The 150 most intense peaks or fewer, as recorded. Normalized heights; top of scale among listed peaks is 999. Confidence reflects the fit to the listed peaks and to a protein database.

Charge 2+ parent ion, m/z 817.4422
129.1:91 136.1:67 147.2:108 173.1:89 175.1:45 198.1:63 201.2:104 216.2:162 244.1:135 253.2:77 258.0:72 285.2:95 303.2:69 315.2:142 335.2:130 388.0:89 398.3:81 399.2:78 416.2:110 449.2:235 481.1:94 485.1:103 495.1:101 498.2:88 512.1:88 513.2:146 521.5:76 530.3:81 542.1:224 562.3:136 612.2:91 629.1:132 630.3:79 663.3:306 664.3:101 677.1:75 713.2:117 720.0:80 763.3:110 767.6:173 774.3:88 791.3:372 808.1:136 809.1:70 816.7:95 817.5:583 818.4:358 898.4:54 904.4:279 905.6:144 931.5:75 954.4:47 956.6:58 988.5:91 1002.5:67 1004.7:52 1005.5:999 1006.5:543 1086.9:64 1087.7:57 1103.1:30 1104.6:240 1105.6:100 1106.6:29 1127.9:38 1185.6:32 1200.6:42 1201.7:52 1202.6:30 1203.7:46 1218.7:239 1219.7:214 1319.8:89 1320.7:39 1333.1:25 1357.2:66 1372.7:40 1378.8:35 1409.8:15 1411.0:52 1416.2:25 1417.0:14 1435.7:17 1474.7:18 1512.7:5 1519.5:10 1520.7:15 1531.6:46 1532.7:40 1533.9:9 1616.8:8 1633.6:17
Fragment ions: 1005.5 y9, 1006.5 y9 13C, 791.3 y7, 663.3 y6, 904.4 y8, 1104.6 y10, 1218.7 y11, 449.2 y4, 1219.7 y11 13C, 513.2 b5-NH3, 905.6 y8 13C, 315.2 b3, 562.3 y5, 629.1 b6, 335.2 y3, 416.2 b4, 147.2 y1, 201.2 b2, 664.3 y6 13C, 1105.6 y10 13C, 129.1 y1-H2O, 612.2 b6-NH3, 988.5 y9-NH3, 1319.8 y12, 173.1 a2, 774.3 y7-NH3, 512.1 b5-H2O, 530.3 b5, 1201.7 y11-NH3, 954.4 b9-NH3, 1200.6 y11-H2O, 1320.7 y12 13C, 1185.6 b11, 1202.6 y11-NH3 13C
Candidate peptides:
* LSNTNVTLQTINSTK - confident, 99%
Modified residues: none | Formula: C68H120N20O26 | Share of listed intensity explained: 55% | Backbone bonds with an ion: 12 of 14 | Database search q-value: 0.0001 | Measured neutral mass: 1632.870 Da | Order taken from the database: L1-S2, S13-T14

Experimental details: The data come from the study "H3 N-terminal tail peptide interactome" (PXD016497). Sample from Xenopus laevis. The proteins underwent trypsin digestion. Spectra were recorded on Orbitrap Fusion using HCD fragmentation. Fragment m/z values are accurate only to about 0.5.